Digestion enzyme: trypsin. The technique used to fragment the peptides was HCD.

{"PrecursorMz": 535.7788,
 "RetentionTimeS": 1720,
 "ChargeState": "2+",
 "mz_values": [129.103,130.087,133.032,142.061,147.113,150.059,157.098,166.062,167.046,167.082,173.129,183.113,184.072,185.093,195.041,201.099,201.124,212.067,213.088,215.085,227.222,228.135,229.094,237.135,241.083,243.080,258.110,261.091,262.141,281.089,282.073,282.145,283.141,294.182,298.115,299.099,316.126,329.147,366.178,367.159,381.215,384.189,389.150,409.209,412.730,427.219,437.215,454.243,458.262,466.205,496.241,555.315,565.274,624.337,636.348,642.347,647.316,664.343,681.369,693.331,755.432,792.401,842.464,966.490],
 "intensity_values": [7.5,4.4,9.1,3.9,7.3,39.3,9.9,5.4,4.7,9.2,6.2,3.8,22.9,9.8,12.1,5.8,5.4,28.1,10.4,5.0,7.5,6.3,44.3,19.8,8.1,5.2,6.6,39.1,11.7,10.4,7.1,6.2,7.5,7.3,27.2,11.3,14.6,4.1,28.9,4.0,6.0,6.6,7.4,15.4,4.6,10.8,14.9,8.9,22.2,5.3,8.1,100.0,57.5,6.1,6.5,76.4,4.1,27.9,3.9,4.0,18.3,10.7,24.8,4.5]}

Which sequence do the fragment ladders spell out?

The 2+ precursor ion, m/z 535.7788, has neutral mass 1069.543 Da.

With water plus a proton (19.018) as the starting point, the y ladder from the C-terminus reads:
y1 147.113: +128.095 = K
y2 262.141: +115.028 = D
y4 458.262: +196.121 = a gap consistent with P + V
y5 555.315: +97.053 = P
y6 642.347: +87.032 = S
y7 755.432: +113.085 = L/I
y8 842.464: +87.032 = S
Spacing between the final y ion and MH+: 228.09 = a gap consistent with M + P, or N + N

b ladder, read from the N-terminal end, beginning with a proton (1.007):
b2 229.094: +228.087 = a gap consistent with M + P, or N + N
b3 316.126: +87.032 = S

Sequence with mass gaps: <228.087>SLSP<196.121>DK. L is written for L/I.

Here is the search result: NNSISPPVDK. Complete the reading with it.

The gap of 228.087 is NN, calculated 228.086.
The gap of 196.121 is PV, calculated 196.121.
Whole peptide: calculated 1069.540 Da, measured 1069.543.

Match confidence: 99%
Ions assigned:
y1-H2O	129.103
y1-NH3	130.087
y1	147.113
int. SP-CO	157.098
int. SP-H2O	167.082
int. SI-CO	173.129
int. SI-H2O	183.113
int. SP	185.093
a2	201.099
int. SI	201.124
b2-NH3	212.067
b2	229.094
y2	262.141
int. SPP	282.145
int. PPV	294.182
b3-H2O	298.115
b3-NH3	299.099
b3	316.126
int. SPPV	381.215
int. PPVD	409.209
y8-H2O++	412.730
y4	458.262
y5	555.315
y6-H2O	624.337
y6	642.347
y7	755.432
y8	842.464